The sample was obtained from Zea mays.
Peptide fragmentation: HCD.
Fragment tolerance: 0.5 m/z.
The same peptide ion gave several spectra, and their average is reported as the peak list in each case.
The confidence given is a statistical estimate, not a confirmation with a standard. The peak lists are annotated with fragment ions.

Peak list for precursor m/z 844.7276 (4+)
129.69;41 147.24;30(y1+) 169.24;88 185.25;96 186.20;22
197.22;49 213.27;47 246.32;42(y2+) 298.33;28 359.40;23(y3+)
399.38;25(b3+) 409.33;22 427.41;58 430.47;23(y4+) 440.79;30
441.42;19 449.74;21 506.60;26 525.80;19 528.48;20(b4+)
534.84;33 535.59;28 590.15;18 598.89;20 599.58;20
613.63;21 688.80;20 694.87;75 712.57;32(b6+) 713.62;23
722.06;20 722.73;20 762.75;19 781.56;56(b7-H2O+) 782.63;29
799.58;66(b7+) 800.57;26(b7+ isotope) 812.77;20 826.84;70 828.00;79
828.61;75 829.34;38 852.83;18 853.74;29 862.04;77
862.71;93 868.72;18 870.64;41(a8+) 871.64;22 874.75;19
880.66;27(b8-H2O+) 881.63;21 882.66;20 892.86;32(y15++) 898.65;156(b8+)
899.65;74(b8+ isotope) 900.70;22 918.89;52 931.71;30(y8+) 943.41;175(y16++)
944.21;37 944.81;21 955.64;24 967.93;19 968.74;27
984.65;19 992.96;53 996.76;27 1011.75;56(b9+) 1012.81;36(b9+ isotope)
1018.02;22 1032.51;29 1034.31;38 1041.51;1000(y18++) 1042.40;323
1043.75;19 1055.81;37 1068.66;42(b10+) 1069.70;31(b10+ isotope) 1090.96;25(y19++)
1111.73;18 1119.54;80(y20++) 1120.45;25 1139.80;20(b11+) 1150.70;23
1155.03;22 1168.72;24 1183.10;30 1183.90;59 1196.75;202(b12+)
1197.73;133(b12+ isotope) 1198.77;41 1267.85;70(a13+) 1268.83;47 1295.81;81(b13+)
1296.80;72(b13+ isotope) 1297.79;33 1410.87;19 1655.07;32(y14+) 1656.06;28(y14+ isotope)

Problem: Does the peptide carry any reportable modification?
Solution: No, there is none to report.

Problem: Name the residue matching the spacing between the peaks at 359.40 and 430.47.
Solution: The residue matching the gap of 71.07 is alanine (A), residue mass 71.04.

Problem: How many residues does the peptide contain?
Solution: Length: 31 residues.

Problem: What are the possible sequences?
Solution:
#1 LREELASVLGAGVPVTEPDLERLPYLQAIVK, probability 0.99

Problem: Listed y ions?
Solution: y1, y2, y3, y4, y8, y14, y15, y16, y18, y19 and y20.

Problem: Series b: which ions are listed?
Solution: b3, b4, b6, b7, b8, b9, b10, b11, b12 and b13.

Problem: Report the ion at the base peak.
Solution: What appears at m/z 1041.51 is y18++, namely the last 18 residues (PVTEPDLERLPYLQAIVK), charge 2+.

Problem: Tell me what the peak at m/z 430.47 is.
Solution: The ion observed at m/z 430.47 is y4+. It represents the last 4 residues (AIVK), charge 1+.